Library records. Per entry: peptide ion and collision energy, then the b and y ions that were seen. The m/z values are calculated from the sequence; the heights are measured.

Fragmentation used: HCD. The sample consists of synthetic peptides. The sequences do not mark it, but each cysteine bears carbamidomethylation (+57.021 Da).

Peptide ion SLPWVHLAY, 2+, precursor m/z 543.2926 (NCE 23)
182.081 <2.0> "y1"
201.123 <10.0> "b2"
253.118 <1.0> "y2"
443.235 <100.0> "y7 2+"
788.409 <1.0> "y6"
885.462 <20.0> "y7"
904.504 <1.0> "b8"

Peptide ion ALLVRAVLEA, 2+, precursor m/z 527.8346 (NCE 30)
185.128 <59.0> "b2"
219.098 <20.0> "y2"
298.213 <22.0> "b3"
332.182 <10.0> "y3"
362.247 <5.0> "b7 2+"
418.789 <4.0> "b8 2+"
435.774 <4.0> "y8 2+"
483.311 <5.0> "b9 2+"
553.382 <6.0> "b5"
624.419 <12.0> "b6"
658.388 <13.0> "y6"
723.488 <78.0> "b7"
757.457 <34.0> "y7"
836.572 <100.0> "b8"
870.541 <84.0> "y8"
965.614 <23.0> "b9"

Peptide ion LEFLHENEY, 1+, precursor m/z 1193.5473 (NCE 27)
243.134 <7.0> "b2"
390.202 <24.0> "b3"
503.286 <10.0> "b4"
640.345 <76.0> "b5"
691.268 <100.0> "y5"
769.388 <95.0> "b6"
804.352 <25.0> "y6"
883.431 <43.0> "b7"
951.421 <26.0> "y7"
1012.473 <85.0> "b8"
1080.463 <5.0> "y8"

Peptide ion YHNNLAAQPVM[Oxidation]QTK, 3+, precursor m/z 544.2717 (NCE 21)
321.653 <5.0> "b5 2+"
357.172 <17.0> "b6 2+"
360.191 <40.0> "y6 2+"
392.690 <20.0> "b7 2+"
424.221 <4.0> "y7 2+"
456.720 <15.0> "b8 2+"
459.739 <3.0> "y8 2+"
505.246 <1.0> "b9 2+"
523.254 <4.0> "y4"
529.215 <3.0> "b4"
622.323 <3.0> "y5"
642.299 <10.0> "b5"
713.337 <28.0> "b6"
719.376 <100.0> "y6"
784.374 <16.0> "b7"
847.434 <3.0> "y7"
912.432 <11.0> "b8"
918.471 <4.0> "y8"

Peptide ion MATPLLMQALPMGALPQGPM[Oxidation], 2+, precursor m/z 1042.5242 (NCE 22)
263.106 <19.0> "y2"
304.133 <8.0> "b3"
320.127 <19.0> "y3"
401.185 <3.0> "b4"
448.186 <2.0> "y4"
514.269 <2.0> "b5"
545.239 <97.0> "y5"
627.353 <7.0> "b6"
658.323 <10.0> "y6"
729.360 <1.0> "y7"
758.394 <6.0> "b7"
786.381 <3.0> "y8"
886.453 <6.0> "b8"
957.490 <19.0> "b9"
1014.475 <100.0> "y10"
1070.574 <52.0> "b10"
1127.559 <8.0> "y11"
1167.626 <1.0> "b11"
1198.596 <4.0> "y12"
1298.667 <2.0> "b12"
1326.654 <4.0> "y13"
1426.725 <4.0> "b14"
1457.695 <3.0> "y14"
1539.810 <14.0> "b15"
1570.779 <1.0> "y15"
1764.921 <2.0> "b17"
1821.942 <2.0> "b18"

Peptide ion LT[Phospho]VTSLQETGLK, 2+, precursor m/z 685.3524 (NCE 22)
147.113 <9.0> "y1"
295.105 <26.0> "b2"
317.218 <11.0> "y3"
394.174 <9.0> "b3"
418.266 <13.0> "y4"
488.769 <3.0> "y9 2+"
495.221 <17.0> "b4"
547.309 <18.0> "y5"
675.367 <39.0> "y6"
695.338 <4.0> "b6"
788.451 <24.0> "y7"
823.396 <5.0> "b7"
875.483 <58.0> "y8"
952.439 <3.0> "b8"
976.531 <100.0> "y9"
1075.599 <45.0> "y10"
1223.592 <6.0> "b11"
1256.613 <6.0> "y11"

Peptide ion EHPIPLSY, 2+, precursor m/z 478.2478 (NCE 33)
182.081 <100.0> "y1"
267.109 <42.0> "b2"
269.113 <48.0> "y2"
287.653 <3.0> "b5 2+"
364.162 <15.0> "b3"
477.246 <50.0> "b4"
479.250 <3.0> "y4"
574.298 <13.0> "b5"
687.382 <14.0> "b6"
774.414 <5.0> "b7"